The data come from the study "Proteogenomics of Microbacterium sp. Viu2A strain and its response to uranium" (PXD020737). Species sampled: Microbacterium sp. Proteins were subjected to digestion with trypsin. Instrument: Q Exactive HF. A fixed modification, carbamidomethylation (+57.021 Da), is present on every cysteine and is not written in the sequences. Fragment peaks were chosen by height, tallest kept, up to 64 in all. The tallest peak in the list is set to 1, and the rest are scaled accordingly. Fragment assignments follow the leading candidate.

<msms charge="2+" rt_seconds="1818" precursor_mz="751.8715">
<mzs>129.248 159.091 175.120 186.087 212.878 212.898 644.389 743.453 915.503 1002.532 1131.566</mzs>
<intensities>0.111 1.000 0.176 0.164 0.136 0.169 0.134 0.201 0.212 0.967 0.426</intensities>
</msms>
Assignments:
| m/z | ion |
|---|---|
| 175.120 | y1 |
| 644.389 | y5 |
| 743.453 | y6 |
| 915.503 | y8 |
| 1002.532 | y9 |
| 1131.566 | y10 |
| 186.087 | b2 |
| 159.091 | imm W |
Match: ANWESGDVNKQVR, 99%
PTMs: none
Molecular formula: C63H99N21O22
Calculated mass: 1501.7274 Da
Precursor error: +0.7 ppm
Residues whose order the peaks leave open: A1-N2, G6-D7, N9-V12